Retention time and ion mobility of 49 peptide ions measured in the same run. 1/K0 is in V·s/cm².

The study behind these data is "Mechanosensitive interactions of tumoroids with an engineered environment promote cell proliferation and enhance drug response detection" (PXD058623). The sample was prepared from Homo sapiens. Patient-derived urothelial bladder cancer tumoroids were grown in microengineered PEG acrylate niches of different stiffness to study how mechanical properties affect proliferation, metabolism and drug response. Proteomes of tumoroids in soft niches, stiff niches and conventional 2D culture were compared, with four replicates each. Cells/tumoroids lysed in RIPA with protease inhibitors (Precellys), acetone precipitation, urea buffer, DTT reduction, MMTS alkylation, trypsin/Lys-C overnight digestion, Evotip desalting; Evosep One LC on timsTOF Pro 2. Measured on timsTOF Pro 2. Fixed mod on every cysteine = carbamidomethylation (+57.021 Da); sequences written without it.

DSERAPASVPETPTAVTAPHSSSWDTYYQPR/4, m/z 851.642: 27.3 min, 1/K0 1.038
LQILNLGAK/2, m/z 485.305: 30.6 min, 1/K0 0.789
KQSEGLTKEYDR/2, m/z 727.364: 7.4 min, 1/K0 0.945
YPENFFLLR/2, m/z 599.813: 37.7 min, 1/K0 0.890
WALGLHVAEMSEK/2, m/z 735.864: 30.7 min, 1/K0 1.008
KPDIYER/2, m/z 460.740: 8.0 min, 1/K0 0.775
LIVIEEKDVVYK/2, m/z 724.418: 25.4 min, 1/K0 1.010
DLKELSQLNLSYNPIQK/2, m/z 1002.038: 34.8 min, 1/K0 1.139
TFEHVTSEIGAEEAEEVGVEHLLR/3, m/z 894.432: 33.9 min, 1/K0 1.062
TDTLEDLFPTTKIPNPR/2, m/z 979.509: 34.6 min, 1/K0 1.144
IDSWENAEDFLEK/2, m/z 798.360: 34.7 min, 1/K0 0.998
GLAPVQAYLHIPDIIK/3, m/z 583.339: 39.3 min, 1/K0 0.871
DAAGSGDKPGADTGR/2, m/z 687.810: 5.2 min, 1/K0 0.901
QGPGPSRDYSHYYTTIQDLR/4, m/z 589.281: 25.7 min, 1/K0 0.850
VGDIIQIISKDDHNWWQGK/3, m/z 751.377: 36.3 min, 1/K0 0.943
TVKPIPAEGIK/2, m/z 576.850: 13.1 min, 1/K0 0.905
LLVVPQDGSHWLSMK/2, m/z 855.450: 33.2 min, 1/K0 1.105
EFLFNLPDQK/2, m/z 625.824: 33.5 min, 1/K0 0.873
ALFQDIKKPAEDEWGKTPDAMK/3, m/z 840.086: 25.8 min, 1/K0 0.999
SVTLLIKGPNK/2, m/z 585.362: 20.4 min, 1/K0 0.902
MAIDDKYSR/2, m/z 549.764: 11.2 min, 1/K0 0.856
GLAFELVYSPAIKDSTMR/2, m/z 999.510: 35.6 min, 1/K0 1.178
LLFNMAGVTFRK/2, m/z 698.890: 33.7 min, 1/K0 0.984
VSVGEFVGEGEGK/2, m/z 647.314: 24.9 min, 1/K0 0.900
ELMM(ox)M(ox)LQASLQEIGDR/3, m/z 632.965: 39.1 min, 1/K0 0.827
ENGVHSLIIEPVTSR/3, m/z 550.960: 25.3 min, 1/K0 0.781
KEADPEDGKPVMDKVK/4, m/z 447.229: 8.7 min, 1/K0 0.765
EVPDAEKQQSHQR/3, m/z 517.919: 5.2 min, 1/K0 0.758
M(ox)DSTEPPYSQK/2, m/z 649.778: 9.2 min, 1/K0 0.887
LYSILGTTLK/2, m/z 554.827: 33.5 min, 1/K0 0.853
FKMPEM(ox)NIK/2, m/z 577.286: 16.5 min, 1/K0 0.854
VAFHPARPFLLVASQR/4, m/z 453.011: 29.5 min, 1/K0 0.773
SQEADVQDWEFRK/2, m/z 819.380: 21.4 min, 1/K0 1.008
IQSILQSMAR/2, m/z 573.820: 20.3 min, 1/K0 0.858
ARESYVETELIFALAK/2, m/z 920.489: 38.4 min, 1/K0 1.121
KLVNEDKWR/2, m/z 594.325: 10.3 min, 1/K0 0.855
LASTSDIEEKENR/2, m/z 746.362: 9.5 min, 1/K0 1.001
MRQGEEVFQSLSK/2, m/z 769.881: 20.7 min, 1/K0 1.018
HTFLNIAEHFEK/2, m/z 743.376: 27.5 min, 1/K0 0.997
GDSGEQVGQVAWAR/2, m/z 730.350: 21.1 min, 1/K0 0.924
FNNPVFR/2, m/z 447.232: 22.5 min, 1/K0 0.761
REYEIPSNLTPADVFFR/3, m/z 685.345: 37.3 min, 1/K0 0.859
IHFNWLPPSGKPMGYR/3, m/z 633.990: 30.3 min, 1/K0 0.850
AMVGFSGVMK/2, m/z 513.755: 27.5 min, 1/K0 0.797
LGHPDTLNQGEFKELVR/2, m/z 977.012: 24.3 min, 1/K0 1.128
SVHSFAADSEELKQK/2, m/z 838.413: 12.3 min, 1/K0 1.099
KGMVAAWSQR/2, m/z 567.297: 14.8 min, 1/K0 0.869
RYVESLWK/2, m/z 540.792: 20.5 min, 1/K0 0.845
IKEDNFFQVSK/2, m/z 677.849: 22.1 min, 1/K0 0.933